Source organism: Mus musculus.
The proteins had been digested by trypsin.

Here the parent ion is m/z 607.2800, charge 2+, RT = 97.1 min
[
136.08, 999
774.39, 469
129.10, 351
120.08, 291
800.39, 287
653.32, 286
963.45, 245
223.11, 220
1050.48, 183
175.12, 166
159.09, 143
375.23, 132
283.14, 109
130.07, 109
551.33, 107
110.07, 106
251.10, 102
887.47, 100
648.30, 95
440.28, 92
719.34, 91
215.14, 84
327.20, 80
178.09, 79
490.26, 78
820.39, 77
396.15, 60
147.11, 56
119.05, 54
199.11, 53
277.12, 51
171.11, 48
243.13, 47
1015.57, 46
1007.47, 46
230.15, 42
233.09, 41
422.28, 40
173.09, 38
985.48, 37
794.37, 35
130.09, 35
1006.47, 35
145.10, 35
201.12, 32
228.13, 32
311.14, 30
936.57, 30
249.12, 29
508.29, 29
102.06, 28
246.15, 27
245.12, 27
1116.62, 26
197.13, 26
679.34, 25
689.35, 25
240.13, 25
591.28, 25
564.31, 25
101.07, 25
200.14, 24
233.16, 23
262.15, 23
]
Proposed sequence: YSYFYDLSR (confidence 0.99)
Modified residues: none; Precursor mass error: +0.3 ppm; Bonds covered: 8 of 8; From protein: Neuroblastoma amplified sequence (Nbas, E9Q411); Protein positions: 1972-1980; Protein's organism: Mus musculus; Precursor neutral mass: 1212.545 Da; Residues whose order the peaks leave open: none
Explained peaks: {"120.08": "imm(F)", "136.08": "imm(Y)", "175.12": "y(1)+", "201.12": "internal LS", "223.11": "a(2)+", "233.09": "b(2)-H2O+", "245.12": "y(2)-NH3+", "251.10": "b(2)+", "262.15": "y(2)+", "283.14": "internal YF-CO", "311.14": "internal YF", "375.23": "y(3)+", "396.15": "b(3)-H2O+", "490.26": "y(4)+", "653.32": "y(5)+", "800.39": "y(6)+", "963.45": "y(7)+", "1050.48": "y(8)+"}